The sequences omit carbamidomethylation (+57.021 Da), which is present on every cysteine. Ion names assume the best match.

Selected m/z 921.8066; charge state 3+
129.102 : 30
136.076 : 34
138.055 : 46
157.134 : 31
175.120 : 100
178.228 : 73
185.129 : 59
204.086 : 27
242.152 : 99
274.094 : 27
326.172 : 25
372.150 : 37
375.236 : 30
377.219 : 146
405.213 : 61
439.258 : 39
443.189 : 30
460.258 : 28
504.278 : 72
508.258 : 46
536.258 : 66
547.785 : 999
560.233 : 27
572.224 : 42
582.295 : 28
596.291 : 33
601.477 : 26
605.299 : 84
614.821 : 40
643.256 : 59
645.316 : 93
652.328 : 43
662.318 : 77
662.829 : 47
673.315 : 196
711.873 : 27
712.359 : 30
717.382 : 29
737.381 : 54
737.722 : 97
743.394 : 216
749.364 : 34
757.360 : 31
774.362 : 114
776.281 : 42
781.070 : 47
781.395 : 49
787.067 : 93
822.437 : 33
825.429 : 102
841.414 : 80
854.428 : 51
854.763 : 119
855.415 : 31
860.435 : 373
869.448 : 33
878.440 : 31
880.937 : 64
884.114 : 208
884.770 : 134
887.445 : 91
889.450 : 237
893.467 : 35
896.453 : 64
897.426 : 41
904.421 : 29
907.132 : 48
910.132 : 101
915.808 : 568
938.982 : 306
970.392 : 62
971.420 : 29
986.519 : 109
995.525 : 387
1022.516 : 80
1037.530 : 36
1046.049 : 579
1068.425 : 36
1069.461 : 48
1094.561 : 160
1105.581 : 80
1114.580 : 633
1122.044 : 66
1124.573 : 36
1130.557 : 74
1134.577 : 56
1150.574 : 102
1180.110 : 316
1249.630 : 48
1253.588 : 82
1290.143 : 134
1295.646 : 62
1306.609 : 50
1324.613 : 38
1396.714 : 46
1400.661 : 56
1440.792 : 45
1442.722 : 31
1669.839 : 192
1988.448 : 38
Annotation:
- 175.120: y1+ +R
- 375.236: y3+ +TV
- 504.278: y4+ +E
- 1037.530: y8+
- 1094.561: y9+ +G
- 547.785: y9++
- 605.299: y10++ +N(deam)
- 662.318: y11++ +N
- 825.429: y14++ +NLV
- 889.450: y15++ +Q
- 938.982: y16++ +V
- 995.525: y17++ +L
- 1046.049: y18++ +T
- 1180.110: y20++ +MH
- 1290.143: y22++ +GY
- 860.435: y22+++
- 884.114: y23+++ +A
- 185.129: b2+ +LA
- 242.152: b3+ +G
- 405.213: b4+ +Y
- 536.258: b5+ +M
- 673.315: b6+ +H
- 774.362: b7+ +T
- 887.445: b8+ +L
- 986.519: b9+ +V
- 1114.580: b10+ +Q
- 614.821: b11++ +N
- 1440.792: b13+ +LV
- 1669.839: b15+ +NN(deam)
- 1130.557: b20++
- 596.291: y10-H2O++
- 1306.609: y11-NH3+
- 880.937: y15-NH3++
- 1105.581: y19-H2O++
- 869.448: b8-H2O+
- 662.829: b12-NH3++
- 711.873: b13-H2O++
- 855.415: b16-NH3++
- 1122.044: b20-NH3++
- 157.134: a2+
- 377.219: a4+
- 508.258: a5+
- 645.316: a6+
- 915.808: p-H2O+++
- 136.076: immonium Y
Putative IDs: {"LAGYMHTLVQNLVNN(deam)GYVRDETVR": 0.99}
Modified residues: deamidation on N15 | Error: +6.1 ppm | Intensity explained: 71% | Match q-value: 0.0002 | Precursor neutral mass: 2762.398 Da

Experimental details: Proteins were cut into peptides with trypsin. Instrument: Orbitrap Fusion Lumos, HCD.